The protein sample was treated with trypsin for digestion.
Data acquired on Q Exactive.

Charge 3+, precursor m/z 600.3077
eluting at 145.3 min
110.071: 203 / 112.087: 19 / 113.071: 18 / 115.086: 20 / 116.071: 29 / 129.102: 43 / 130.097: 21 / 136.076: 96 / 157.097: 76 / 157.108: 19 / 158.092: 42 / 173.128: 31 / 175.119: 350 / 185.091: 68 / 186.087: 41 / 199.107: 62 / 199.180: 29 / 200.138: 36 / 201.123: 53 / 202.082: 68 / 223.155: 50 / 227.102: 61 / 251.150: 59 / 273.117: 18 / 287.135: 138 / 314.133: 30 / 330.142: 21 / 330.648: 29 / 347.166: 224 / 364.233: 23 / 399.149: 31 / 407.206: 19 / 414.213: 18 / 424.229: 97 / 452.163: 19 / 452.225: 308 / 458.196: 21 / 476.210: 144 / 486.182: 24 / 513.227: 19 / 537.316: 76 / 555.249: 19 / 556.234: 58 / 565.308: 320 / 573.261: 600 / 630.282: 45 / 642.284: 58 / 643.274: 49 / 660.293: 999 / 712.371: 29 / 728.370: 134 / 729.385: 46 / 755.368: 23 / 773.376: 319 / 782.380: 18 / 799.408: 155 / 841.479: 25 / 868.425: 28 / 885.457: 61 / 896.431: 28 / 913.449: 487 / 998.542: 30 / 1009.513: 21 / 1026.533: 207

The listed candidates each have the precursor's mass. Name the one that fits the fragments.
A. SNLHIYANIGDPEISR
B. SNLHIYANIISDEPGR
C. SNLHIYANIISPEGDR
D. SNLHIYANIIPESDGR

Answer: C
Compare the matched b and y ions: 9 for A, 13 for B, 15 for C and 12 for D.

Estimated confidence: 99%
Explained peaks: imm(H) 110.07 | imm(R-NH3) 112.09 | imm(Y) 136.08 | int(SP-CO) 157.10 | y1-H2O 157.11 | y1-NH3 158.09 | int(IS-CO) 173.13 | y1 175.12 | int(SP) 185.09 | int(AN) 186.09 | int(PE-CO) 199.11 | int(IS) 201.12 | b2 202.08 | int(LH-CO) 223.16 | int(PE) 227.10 | int(LH) 251.15 | y2-NH3 273.12 | y5 2+ 287.14 | int(SPE) 314.13 | y3-NH3 330.14 | y6 2+ 330.65 | y3 347.17 | int(LHI) 364.23 | int(PEGD) 399.15 | int(HIY) 414.21 | a4 424.23 | b4 452.23 | y4-H2O 458.20 | y4 476.21 | a5 537.32 | y5-H2O 555.25 | y5-NH3 556.23 | b5 565.31 | y5 573.26 | y6-H2O 642.28 | y6 660.29 | b6 728.37 | y7-H2O 755.37 | y7 773.38 | b7-NH3 782.38 | b7 799.41 | a8 885.46 | b8-NH3 896.43 | b8 913.45 | a9 998.54 | b9-NH3 1009.51 | b9 1026.53